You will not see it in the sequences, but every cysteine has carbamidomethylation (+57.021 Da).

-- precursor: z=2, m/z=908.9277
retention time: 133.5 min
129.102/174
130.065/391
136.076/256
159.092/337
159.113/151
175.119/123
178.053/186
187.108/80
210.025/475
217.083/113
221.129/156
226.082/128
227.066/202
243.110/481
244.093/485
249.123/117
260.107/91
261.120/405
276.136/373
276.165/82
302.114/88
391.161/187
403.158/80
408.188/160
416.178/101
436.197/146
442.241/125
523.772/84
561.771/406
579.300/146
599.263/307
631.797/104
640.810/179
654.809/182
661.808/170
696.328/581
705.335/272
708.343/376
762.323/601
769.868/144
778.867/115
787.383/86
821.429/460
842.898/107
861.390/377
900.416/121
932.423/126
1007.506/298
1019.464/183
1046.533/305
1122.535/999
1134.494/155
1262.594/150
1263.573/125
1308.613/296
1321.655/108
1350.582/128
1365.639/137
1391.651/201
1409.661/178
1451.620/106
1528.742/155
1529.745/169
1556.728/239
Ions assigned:
y2 261.12
y3 408.19
b4 442.24
b5 579.30
b6 708.34
b7 821.43
b8 1007.51
b9 1122.54
b9++ 561.77
b10 1308.61
b10++ 654.81
b11 1409.66
b11++ 705.34
b12 1556.73
b12++ 778.87
b13++ 842.90
y2-H2O 243.11
y2-NH3 244.09
y3-NH3 391.16
b11-H2O 1391.65
b11-H2O++ 696.33
b12-H2O++ 769.87
a2 129.10
a12 1528.74
parent-NH3++ 900.42
TF-CO internal 221.13
TF internal 249.12
FQ internal 276.14
WD internal 302.11
imm. W 159.09
a12 isotope 1529.75
Peptide call: GVERHEIWDWTFQN (99%)
Elemental formula: C83H113N23O24
Calculated mass: 1815.8329 Da
Error: +4.4 ppm
Explained intensity: 59%
Bond coverage: 10 of 13
Protein match: Lectin-like protein At1g53070 (At1g53070, Q9LNN2)
Position in protein: 259-272
Organism: Arabidopsis thaliana
Measured neutral mass: 1815.841 Da
Residues whose order the peaks leave open: G1-R4

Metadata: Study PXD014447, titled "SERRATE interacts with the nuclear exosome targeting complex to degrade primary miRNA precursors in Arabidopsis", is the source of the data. The sample was sourced from Arabidopsis thaliana. The sample was digested using trypsin. Note that the instrument was Q Exactive.